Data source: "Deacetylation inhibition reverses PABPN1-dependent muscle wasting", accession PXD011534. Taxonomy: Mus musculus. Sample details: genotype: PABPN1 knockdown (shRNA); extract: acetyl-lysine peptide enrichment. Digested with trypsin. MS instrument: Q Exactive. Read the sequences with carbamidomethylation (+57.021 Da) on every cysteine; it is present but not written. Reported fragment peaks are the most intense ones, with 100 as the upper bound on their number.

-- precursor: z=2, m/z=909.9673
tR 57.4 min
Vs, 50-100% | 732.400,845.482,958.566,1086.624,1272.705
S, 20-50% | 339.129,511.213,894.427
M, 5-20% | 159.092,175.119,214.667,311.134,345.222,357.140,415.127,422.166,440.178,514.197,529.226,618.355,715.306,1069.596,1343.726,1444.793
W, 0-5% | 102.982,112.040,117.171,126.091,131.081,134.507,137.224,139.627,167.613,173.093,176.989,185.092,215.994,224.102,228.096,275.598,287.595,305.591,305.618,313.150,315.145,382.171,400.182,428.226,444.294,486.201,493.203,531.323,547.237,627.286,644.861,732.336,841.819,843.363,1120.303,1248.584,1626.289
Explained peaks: y1 175.119, y2 345.222, y3 444.294, y4 531.323, y5 618.355, y6 732.400, y7 845.482, y8 958.566, y9 1086.624, y10 1272.705, y11 1343.726, y12 1444.793, b6 547.237, y9-NH3 1069.596, b4-H2O 357.140, b6-H2O 529.226, b7-H2O 715.306, b8-H2O 843.363, internal-TA 173.093, internal-WQ 315.145, internal-WQL 428.226, imm(K(ac)-NH3) 126.091, imm(W) 159.092
Possible sequences:
1. ESGTTAWQLINSSVK[Acetyl]R (firm, 99%)
Molecular formula: C78H127N23O27; Calculated mass: 1817.9272 Da; Precursor error: -3.9 ppm; Explained intensity: 70%; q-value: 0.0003; Protein: Titin (Ttn, A2ASS6); Location: 30571-30586; Observed mass: 1817.920 Da; Order taken from the database: E1-T4